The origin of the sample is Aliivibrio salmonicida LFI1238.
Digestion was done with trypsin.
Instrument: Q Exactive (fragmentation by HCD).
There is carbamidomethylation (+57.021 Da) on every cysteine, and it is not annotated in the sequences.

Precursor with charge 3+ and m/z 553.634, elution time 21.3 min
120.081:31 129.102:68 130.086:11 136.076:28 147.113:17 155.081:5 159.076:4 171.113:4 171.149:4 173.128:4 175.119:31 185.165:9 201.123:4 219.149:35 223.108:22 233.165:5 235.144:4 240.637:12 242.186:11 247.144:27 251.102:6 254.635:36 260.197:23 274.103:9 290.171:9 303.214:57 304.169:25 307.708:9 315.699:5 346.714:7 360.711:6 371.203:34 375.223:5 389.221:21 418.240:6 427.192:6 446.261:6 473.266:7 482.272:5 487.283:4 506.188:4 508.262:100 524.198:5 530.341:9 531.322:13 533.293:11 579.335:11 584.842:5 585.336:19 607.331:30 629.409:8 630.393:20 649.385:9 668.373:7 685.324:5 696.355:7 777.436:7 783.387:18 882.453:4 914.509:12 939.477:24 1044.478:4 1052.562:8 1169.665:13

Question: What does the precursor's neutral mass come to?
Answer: Neutral mass: 1657.880 Da; formula: (m/z − 1.00728) × 3.

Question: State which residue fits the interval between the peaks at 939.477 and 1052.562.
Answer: The separation is 113.085, consistent with leucine or isoleucine (L/I) at residue mass 113.084.

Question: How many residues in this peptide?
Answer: 15 residues.

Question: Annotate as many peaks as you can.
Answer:
147.11: y1 +K
260.20: y2 +L
375.22: y3 +D
446.26: y4 +A
533.29: y5 +S
696.36: y6 +Y
783.39: y7 +S
882.45: y8 +V
939.48: y9 +G
1052.56: y10 +I
371.20: b3 +RVD
508.26: b4 +H
254.64: b4++
607.33: b5 +V
304.17: b5++
360.71: b6++ +I
777.44: b7 +G
389.22: b7++
482.27: b9++ +VS
129.10: y1-H2O
130.09: y1-NH3
242.19: y2-H2O
120.08: b2-NH3++
473.27: b9-H2O++
579.34: a5
159.08: SA internal
171.11: IG internal
223.11: SY-CO internal
251.10: SY internal
274.10: SAD internal
136.08: imm. Y

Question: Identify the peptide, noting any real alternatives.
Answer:
1. RVDHVIGVSYSADLK (99%)